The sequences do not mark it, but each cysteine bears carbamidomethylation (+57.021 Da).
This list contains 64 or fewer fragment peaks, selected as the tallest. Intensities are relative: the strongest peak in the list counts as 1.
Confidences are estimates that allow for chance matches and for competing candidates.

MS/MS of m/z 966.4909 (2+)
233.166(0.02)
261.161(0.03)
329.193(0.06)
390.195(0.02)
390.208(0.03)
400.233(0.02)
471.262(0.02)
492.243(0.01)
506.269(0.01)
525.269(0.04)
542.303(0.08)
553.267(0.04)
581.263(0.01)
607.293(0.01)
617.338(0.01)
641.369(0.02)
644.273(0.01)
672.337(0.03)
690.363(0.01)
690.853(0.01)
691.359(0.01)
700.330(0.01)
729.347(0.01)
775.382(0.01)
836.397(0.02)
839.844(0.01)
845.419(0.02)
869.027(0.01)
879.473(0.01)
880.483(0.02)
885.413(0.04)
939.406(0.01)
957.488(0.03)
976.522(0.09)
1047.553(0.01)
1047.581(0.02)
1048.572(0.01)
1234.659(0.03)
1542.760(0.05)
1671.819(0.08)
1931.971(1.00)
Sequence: FIEYFGQAPTHVAAAPGR
Confidence in the match: 0.99
Mods: none
Calculated monoisotopic mass: 1930.9690 Da
Precursor error: -0.9 ppm
Share of listed intensity explained: 87%
Bonds covered: 12 of 17
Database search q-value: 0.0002
Protein: Galactokinase (Amuc_0969, B2UQR6)
Neutral mass: 1930.967 Da
Order not shown by the fragments: F1-I2, G6-Q7, T10-H11, P16-R18
Interpreted peaks: 233.166 a2, 261.161 b2, 329.193 y3, 390.208 b3, 400.233 y4, 471.262 y5, 506.269 internal-PTHVA, 525.269 y6-NH3, 542.303 y6, 553.267 b4, 641.369 y7, 672.337 a5, 690.363 y14++, 700.330 b5, 879.473 y9, 885.413 b7, 939.406 b8-NH3, 957.488 precursor-H2O++, 976.522 y10, 1047.581 y11, 1542.760 y15, 1671.819 y16, 1931.971 precursor

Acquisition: Origin (species): Akkermansia muciniphila ATCC BAA-835. Experimental condition: strain: ATCC BAA-835; treatment: monoculture; medium: BHI base medium; material: cell pellet; time: 24 h. Proteins were digested with trypsin. MS/MS acquired on timsTOF Pro.